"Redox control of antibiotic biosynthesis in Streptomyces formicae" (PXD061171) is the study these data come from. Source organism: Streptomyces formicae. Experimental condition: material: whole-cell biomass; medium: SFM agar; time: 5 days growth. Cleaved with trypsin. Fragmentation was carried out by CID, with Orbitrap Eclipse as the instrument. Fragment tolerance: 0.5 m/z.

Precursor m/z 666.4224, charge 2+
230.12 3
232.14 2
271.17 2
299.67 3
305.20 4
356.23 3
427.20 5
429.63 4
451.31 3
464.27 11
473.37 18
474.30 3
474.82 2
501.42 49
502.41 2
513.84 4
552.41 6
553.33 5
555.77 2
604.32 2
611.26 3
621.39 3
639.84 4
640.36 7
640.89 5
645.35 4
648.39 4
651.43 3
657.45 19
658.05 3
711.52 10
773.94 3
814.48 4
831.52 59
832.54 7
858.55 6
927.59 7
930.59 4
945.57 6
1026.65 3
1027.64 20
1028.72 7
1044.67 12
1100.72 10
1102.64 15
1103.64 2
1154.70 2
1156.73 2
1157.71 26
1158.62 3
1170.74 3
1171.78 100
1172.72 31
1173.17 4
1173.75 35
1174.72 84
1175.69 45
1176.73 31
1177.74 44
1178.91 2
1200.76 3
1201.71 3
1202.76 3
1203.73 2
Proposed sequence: [TMTpro]-PVPLFSVLR (prob. 99%)
Modified residues: a TMTpro tag on the N-terminus; Molecular formula: C58[13C]7H107N13[15N]2O14; Monoisotopic mass: 1330.8297 Da; Explained intensity: 34%; Backbone bonds with an ion: 7 of 8; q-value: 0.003; Source protein: histidine kinase (KY5_1430c, A0A291Q4I7); Taxon: Streptomyces formicae; Stretches of unproven order: P3-L4
Marked peaks: y2-NH3 at 271.17, a2 at 473.37, b2 at 501.42, b2 13C at 502.41, y5-NH3 at 604.32, y5 at 621.39, precursor-H2O(2+) at 657.45, b4 at 711.52, y7-NH3 at 814.48, y7 at 831.52, y7 13C at 832.54, b5 at 858.55, b6-H2O at 927.59, y8 at 930.59, b6 at 945.57, b7-H2O at 1026.65, b7-NH3 at 1027.64, b7-NH3 13C at 1028.72, b7 at 1044.67, b8 at 1157.71, b8 13C at 1158.62